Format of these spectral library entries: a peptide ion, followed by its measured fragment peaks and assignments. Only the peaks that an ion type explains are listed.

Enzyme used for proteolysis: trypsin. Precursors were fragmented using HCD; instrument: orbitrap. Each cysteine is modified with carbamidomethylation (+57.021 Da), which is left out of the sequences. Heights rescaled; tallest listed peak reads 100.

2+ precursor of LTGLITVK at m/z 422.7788
129.102	24	y1-H2O
130.086	10	y1-NH3
147.113	51	y1
171.112	13	int. GL
187.144	100	a2
215.138	41	b2
246.180	30	y2
254.149	10	b3-H2O
272.161	25	b3
347.228	58	y3
367.234	34	b4-H2O
385.244	25	b4
460.313	22	y4
630.415	56	y6
731.462	50	y7
Match confidence: firm, 99%

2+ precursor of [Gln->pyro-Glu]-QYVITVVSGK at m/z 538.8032
129.102	18	y1-H2O
147.112	17	y1
204.133	36	y2
247.107	18	a2
291.166	90	y3
346.175	24	a3
374.169	30	b3
390.233	59	y4
489.301	33	y5
590.349	100	y6
703.433	44	y7
Match confidence: firm, 99%

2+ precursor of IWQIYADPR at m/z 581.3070
136.076	16	immonium Y
159.092	8	immonium W
175.119	8	y1
272.172	100	y2
300.171	21	b2
428.228	10	b3
621.295	7	y5
734.391	14	y6
845.410	6	y7-NH3
862.439	22	y7
Match confidence: firm, 99%